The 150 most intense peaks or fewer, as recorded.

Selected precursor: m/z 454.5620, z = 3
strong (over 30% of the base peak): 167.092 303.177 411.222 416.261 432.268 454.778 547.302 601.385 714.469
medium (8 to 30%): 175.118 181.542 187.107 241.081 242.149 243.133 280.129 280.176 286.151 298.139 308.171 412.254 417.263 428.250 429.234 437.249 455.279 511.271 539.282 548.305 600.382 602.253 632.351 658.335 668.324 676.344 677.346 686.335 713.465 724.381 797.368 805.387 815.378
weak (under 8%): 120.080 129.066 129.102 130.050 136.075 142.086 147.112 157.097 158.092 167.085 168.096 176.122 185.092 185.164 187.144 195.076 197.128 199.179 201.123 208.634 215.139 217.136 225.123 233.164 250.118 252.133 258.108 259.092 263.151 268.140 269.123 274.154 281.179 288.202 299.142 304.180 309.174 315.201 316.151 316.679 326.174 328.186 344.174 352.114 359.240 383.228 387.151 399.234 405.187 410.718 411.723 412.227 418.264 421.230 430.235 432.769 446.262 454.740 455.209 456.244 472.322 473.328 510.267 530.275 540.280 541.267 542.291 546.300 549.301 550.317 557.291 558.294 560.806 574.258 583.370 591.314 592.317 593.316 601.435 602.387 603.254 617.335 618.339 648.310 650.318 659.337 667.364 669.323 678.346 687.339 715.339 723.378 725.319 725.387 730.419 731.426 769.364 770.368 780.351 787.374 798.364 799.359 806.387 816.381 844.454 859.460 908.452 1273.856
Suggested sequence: EK[+58.0055]LQEEMLQR
Posterior probability: 0.75
Other possibilities: another sequence or form - 0.25
Ions assigned:
m/z 158.092: y1-NH3
m/z 175.118: y1
m/z 176.122: y1 M+1
m/z 208.634: y3++
m/z 241.081: int(EE-H2O)
m/z 242.149: int(LQ)
m/z 258.108: int(QE)
m/z 259.092: int(EE)
m/z 274.154: y4++
m/z 286.151: y2-NH3
m/z 298.139: b2-H2O
m/z 299.142: b2-H2O M+1
m/z 303.177: y2
m/z 304.180: y2 M+1
m/z 316.151: b2
m/z 387.151: int(QEE)
m/z 399.234: y3-NH3
m/z 411.222: b3-H2O
m/z 412.227: b3-H2O M+1
m/z 416.261: y3
m/z 417.263: y3 M+1
m/z 418.264: y3 M+2
m/z 428.250: int(K[+58.0055]LQ)
m/z 429.234: b3
m/z 430.235: b3 M+1
m/z 530.275: y4-NH3
m/z 539.282: b4-H2O
m/z 540.280: b4-H2O M+1
m/z 547.302: y4
m/z 548.305: y4 M+1
m/z 557.291: b4
m/z 558.294: b4 M+1
m/z 658.335: y5-H2O
m/z 659.337: y5-H2O M+1
m/z 668.324: b5-H2O
m/z 669.323: b5-H2O M+1
m/z 676.344: y5
m/z 677.346: y5 M+1
m/z 678.346: y5 M+2
m/z 686.335: b5
m/z 687.339: b5 M+1
m/z 787.374: y6-H2O
m/z 797.368: b6-H2O
m/z 798.364: b6-H2O M+1
m/z 805.387: y6
m/z 806.387: y6 M+1
m/z 815.378: b6
m/z 816.381: b6 M+1

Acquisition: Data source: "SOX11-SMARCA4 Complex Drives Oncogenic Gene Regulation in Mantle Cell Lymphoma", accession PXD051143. Source species: Homo sapiens. The sample: strain: JVM2; material: nuclear protein extract; genotype: BioID2 only (control); treatment: doxycycline 0.1 ug/mL and biotin 50 uM; time: 24 h; extract: streptavidin pull-down of biotinylated proteins. Cleaved with trypsin. Fragment spectra were generated by HCD and measured on Orbitrap Fusion Lumos.